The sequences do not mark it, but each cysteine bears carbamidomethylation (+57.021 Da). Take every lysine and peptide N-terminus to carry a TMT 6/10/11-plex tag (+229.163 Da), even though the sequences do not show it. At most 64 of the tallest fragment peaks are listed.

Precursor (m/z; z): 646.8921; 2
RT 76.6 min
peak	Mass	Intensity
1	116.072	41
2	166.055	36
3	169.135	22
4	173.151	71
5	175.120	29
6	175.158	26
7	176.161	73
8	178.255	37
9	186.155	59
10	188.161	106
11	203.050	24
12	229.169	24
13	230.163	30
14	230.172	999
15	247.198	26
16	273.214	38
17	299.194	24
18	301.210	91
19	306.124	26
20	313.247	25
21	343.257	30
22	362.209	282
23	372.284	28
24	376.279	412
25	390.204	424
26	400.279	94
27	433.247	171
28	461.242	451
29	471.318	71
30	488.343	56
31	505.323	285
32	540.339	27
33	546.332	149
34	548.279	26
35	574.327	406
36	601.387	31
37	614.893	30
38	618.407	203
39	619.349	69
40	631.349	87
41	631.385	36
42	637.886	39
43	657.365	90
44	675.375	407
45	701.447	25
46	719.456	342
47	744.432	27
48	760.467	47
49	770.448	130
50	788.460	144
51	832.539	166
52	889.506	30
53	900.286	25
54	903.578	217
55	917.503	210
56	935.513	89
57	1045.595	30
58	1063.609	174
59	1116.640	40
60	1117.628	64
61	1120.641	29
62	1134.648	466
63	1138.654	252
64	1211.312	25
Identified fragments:
whole tag	230.172
b2+	461.242
b1+	390.204
y1+	376.279
b4+	675.375
b3+	574.327
y4+	719.456
y2+	505.323
a1+	362.209
y6+	903.578
b6+	917.503
y3+	618.407
a2+	433.247
y5+	832.539
a3+	546.332
b5+	788.460
b5-H2O+	770.448
b4-H2O+	657.365
a5+	760.467
precursor-H2O++	637.886
y3-NH3+	601.387
a6+	889.506
y4-H2O+	701.447
First choice: CALTIEK
Confidence: very likely, 85%
Other possibilities: CAITLEK (long shot, 10%)
I/L variants: identical fragment masses.
Modifications: only the fixed ones; Bonds covered: 6 of 6; Cleavage: one end was not made by the enzyme; Residues the ladder does not order: none

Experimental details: Species sampled: Desulfitobacterium hafniense DCB-2. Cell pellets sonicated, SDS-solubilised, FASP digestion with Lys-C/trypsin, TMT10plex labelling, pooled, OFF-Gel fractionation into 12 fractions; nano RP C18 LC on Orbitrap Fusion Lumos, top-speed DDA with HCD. Conditions of this sample: strain: DCB-2; material: cells; extract: OFF-Gel peptide fraction; fraction: 06. The digestion used trypsin. Fragment spectra were generated by HCD and measured on Orbitrap Fusion Lumos.